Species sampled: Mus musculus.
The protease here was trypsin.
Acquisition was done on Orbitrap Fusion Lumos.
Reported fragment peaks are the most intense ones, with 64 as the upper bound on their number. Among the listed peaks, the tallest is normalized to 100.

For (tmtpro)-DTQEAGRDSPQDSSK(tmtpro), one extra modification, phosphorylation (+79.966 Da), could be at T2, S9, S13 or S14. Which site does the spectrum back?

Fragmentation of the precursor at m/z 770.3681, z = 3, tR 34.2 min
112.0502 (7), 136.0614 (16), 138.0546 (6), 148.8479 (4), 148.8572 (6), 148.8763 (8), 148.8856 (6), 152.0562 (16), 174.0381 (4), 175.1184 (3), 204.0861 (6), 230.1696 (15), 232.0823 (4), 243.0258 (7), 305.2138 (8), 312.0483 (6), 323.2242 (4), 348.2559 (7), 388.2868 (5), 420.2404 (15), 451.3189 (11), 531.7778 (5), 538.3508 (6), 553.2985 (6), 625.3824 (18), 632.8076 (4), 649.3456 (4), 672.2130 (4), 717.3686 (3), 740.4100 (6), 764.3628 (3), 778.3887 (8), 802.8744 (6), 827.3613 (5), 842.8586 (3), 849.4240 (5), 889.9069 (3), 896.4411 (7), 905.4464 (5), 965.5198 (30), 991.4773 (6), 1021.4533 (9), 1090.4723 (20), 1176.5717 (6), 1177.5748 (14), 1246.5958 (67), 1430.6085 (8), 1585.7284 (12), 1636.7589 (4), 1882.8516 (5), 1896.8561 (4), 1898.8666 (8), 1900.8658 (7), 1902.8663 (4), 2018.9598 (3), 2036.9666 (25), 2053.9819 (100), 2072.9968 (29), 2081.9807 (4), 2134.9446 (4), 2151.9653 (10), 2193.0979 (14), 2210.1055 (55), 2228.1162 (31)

Localization to S9 is in line with y3 at 625.3824, y4 at 740.4100 and y6 at 965.5198; localization to S13 is not. y2 at 538.3508, y3 at 625.3824 and y6 at 965.5198 can be matched with the modification on S9, but not with it on S14. b7^2 at 531.7778, b4 at 778.3887 and b8 at 1177.5748 can be matched with the modification on S9, but not with it on T2. The modification resides on S9; written in full, (tmtpro)-DTQEAGRDS(ph)PQDSSK(tmtpro).

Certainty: secure, 99%
Annotated peaks: 305.21 -> tag ion | 420.24 -> b1 | 451.32 -> y1 | 531.78 -> b7^2 | 538.35 -> y2 | 625.38 -> y3 | 649.35 -> b3 | 717.37 -> y11-H3PO4^2 | 740.41 -> y4 | 764.36 -> parent-H2O^3 | 778.39 -> b4 | 842.86 -> b12^2 | 849.42 -> b5 | 896.44 -> y14-H3PO4^2 | 965.52 -> y6 | 1177.57 -> b8 | 1246.60 -> b9-H3PO4